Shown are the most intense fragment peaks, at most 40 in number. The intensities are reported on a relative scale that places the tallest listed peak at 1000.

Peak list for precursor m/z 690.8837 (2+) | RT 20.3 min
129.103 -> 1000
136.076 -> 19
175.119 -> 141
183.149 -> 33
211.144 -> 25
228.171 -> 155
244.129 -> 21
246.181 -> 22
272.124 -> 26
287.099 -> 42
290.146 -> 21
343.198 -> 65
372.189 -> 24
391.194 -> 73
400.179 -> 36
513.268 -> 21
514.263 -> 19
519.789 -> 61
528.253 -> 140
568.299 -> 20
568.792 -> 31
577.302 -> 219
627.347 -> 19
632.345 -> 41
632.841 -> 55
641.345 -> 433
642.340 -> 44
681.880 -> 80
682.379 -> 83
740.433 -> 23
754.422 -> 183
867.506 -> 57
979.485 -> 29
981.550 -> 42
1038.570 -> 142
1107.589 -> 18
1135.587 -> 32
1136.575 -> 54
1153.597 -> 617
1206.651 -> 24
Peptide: VKN(deam)GNIILHTDR
Assignment confidence: 0.99
PTMs: deamidation on N3 | Elemental formula: C59H101N19O19 | Monoisotopic mass: 1379.7521 Da | Species: Photorhabdus laumondii | Neutral mass: 1379.753 Da
Fragment ions: 175.119 (y(1)) | 290.146 (y(2)) | 391.194 (y(3)) | 528.253 (y(4)) | 754.422 (y(6)) | 867.506 (y(7)) | 981.550 (y(8)) | 1038.570 (y(9)) | 519.789 (y(9)²⁺) | 1153.597 (y(10)) | 577.302 (y(10)²⁺) | 228.171 (b(2)) | 343.198 (b(3)) | 514.263 (b(5)) | 627.347 (b(6)) | 740.433 (b(7)) | 1206.651 (b(11)) | 1135.587 (y(10)-H2O) | 1136.575 (y(10)-NH3) | 568.299 (y(10)-H2O²⁺) | 568.792 (y(10)-NH3²⁺) | 632.345 (y(11)-H2O²⁺) | 632.841 (y(11)-NH3²⁺) | 211.144 (b(2)-NH3) | 681.880 (precursor-H2O²⁺) | 244.129 (KN(deam) internal) | 287.099 (N(deam)GN internal) | 400.179 (N(deam)GNI internal) | 682.379 (precursor-H2O²⁺+i)

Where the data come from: Species: Photorhabdus laumondii. Protein cleavage by trypsin. The instrument was Q Exactive.